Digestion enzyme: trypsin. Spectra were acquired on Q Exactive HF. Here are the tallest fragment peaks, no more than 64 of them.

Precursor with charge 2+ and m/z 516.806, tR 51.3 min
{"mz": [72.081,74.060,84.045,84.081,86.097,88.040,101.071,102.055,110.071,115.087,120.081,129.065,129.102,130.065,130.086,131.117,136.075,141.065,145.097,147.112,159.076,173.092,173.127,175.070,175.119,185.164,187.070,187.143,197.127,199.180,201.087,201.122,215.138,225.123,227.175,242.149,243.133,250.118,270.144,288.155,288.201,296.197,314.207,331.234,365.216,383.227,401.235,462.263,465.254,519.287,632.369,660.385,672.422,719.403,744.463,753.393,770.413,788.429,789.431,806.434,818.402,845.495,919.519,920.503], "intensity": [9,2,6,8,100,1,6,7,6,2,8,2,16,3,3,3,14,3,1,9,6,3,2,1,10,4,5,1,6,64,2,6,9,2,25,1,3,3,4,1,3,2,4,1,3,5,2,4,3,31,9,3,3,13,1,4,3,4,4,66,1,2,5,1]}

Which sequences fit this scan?
LLSSIGSLSR
How sure: secure, 99%

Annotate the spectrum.
mz,ion
86.097,immonium L/I
173.127,int. LS-CO
175.070,int. SS
175.119,y1
199.180,a2
201.122,int. LS
227.175,b2
270.144,int. LSS-H2O
288.155,int. LSS
296.197,b3-H2O
314.207,b3
383.227,b4-H2O
401.235,b4
462.263,y4
519.287,y5
632.369,y6
719.403,y7
788.429,y8-H2O
806.434,y8
919.519,y9

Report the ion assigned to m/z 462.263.
The peak at m/z 462.263 is the ion y4, which here means the last 4 residues (SLSR), charge 1+.

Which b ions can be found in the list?
b2, b3 and b4.

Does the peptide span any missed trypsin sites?
Missed sites: 0.